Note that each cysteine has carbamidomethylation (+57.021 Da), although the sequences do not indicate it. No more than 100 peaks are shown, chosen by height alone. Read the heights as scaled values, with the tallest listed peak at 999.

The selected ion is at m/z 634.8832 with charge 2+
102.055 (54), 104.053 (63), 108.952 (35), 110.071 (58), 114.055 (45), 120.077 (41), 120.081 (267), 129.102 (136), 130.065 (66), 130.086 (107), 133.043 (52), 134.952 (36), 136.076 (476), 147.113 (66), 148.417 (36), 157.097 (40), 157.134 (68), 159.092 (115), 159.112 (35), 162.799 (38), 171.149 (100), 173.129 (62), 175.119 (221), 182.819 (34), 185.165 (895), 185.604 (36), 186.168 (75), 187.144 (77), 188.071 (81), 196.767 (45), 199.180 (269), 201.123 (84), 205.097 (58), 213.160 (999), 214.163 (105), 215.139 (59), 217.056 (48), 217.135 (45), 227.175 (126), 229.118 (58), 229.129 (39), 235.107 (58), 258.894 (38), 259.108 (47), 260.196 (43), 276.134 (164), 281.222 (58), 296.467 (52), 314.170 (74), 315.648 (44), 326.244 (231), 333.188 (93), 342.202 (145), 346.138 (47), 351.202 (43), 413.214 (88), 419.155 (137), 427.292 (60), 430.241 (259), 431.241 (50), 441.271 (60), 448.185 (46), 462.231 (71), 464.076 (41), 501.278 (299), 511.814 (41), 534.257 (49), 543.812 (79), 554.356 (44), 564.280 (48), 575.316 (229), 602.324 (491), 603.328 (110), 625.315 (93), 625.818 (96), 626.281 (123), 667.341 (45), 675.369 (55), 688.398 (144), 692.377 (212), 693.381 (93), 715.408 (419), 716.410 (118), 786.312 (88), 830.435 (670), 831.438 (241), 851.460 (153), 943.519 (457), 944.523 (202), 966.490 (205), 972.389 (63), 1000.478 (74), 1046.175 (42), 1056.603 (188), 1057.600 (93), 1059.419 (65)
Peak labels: 175.119 y1, 333.188 y3, 430.241 y4, 501.278 y5, 602.324 y6, 715.408 y7, 830.435 y8, 943.519 y9, 1056.603 y10, 213.160 b2, 326.244 b3, 554.356 b5, 229.129 y2-NH3, 413.214 y4-NH3, 185.165 a2, 187.144 internal-LT-CO, 199.180 internal-LI-CO, 201.123 internal-LD-CO, 215.139 internal-LT, 227.175 internal-LI, 229.118 internal-LD, 342.202 internal-ILD, 186.168 a2 13C, 214.163 b2 13C, 431.241 y4 13C, 603.328 y6 13C, 716.410 y7 13C, 831.438 y8 13C, 944.523 y9 13C, 1057.600 y10 13C
Peptide: VLILDLTAPSAR
Probability: 0.99
Modified residues: none | Elemental formula: C57H101N15O17 | Precursor error: +1.5 ppm | Matched intensity: 57% | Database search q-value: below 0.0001 | Protein: Thioredoxin reductase 1, cytoplasmic (LOC127358961, A0A8P4K6V0) | Position in protein: 48-59 | Precursor neutral mass: 1267.752 Da

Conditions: The biological source of the sample is Dicentrarchus labrax. Conditions of this sample: material: liver; time: 85 days of feeding. Proteins were cut into peptides with trypsin. For these measurements the instrument was Q Exactive.